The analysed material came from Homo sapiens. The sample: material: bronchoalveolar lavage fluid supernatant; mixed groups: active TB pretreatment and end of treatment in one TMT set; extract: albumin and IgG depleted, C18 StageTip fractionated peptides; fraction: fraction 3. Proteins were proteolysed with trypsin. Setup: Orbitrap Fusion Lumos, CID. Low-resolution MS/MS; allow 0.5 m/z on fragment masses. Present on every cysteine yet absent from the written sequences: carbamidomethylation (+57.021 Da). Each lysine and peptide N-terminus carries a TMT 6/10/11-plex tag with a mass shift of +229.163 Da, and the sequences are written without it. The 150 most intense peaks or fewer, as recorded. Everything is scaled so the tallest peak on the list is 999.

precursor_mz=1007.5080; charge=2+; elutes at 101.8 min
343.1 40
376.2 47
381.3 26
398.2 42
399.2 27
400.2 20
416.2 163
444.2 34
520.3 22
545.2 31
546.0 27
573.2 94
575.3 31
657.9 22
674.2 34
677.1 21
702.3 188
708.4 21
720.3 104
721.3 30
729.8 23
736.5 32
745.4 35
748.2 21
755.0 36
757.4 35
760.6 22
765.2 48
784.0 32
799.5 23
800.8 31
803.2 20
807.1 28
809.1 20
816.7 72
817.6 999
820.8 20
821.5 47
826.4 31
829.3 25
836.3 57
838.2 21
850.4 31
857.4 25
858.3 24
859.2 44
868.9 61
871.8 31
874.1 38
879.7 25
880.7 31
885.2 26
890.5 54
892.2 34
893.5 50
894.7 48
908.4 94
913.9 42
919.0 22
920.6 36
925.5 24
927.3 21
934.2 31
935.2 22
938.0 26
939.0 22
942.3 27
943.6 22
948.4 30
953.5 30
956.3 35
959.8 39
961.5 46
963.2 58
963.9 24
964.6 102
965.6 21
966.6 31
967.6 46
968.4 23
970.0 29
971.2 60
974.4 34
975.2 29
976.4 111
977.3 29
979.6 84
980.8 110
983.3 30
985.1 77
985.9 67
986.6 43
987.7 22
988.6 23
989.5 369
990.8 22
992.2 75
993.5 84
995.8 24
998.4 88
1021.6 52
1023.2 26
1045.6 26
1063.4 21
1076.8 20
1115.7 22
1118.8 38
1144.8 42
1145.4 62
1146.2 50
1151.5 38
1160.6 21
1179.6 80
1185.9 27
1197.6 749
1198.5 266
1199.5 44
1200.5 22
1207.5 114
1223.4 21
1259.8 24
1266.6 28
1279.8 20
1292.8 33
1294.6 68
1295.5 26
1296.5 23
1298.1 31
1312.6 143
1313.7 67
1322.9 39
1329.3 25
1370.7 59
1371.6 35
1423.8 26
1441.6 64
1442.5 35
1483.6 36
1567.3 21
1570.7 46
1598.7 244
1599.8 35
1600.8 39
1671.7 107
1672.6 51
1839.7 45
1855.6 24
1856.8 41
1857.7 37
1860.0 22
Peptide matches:
* LTEEN(deam)GFWYLDQIR (confidence 99%)
Modifications: deamidation on N5 | Intensity explained: 46% | Cleavages seen: 10 of 13 | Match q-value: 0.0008 | Protein match: Arylamine N-acetyltransferase 1 (NAT1, P18440)
Assignments:
y3: 416.2
y7: 993.5
y9: 1197.6
y10: 1312.6
y11: 1441.6
y13: 1671.7
b1: 343.1
b2: 444.2
b3: 573.2
b4: 702.3
b5: 817.6
b7: 1021.6
b8: 1207.5
b9: 1370.7
b10: 1483.6
b11: 1598.7
y7-NH3: 976.4
y10-H2O: 1294.6
b6-NH3: 857.4
y9-H2O or a8: 1179.6
precursor-H2O 2+: 998.4
y7-NH3 isotope: 977.3
y9 isotope: 1198.5
y10 isotope: 1313.7
b9 isotope: 1371.6
y11 isotope: 1442.5
b11 isotope: 1599.8
y13 isotope: 1672.6